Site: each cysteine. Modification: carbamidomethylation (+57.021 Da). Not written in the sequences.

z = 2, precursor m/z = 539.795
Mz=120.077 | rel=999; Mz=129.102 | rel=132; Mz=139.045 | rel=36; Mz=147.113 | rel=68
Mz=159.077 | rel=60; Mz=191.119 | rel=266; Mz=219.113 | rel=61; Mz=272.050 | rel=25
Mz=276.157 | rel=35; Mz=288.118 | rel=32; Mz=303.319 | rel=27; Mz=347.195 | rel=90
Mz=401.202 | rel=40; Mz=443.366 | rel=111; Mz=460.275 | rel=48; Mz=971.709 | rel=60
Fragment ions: a2 at 191.119, y1-18 at 129.102, y3 at 347.195, y1 at 147.113, b2 at 219.113, y4 at 460.275, internal-SAEL at 401.202, y2 at 276.157, internal-SAE at 288.118
ID: FASAELLAEK
Assignment confidence: 99%
Intensity explained: 37%
Measured neutral mass: 1077.575 Da
Order not fixed by the main ion series: F1-A2, S3-L6

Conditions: Peptides were generated by digestion with trypsin. Which instrument? Q Exactive.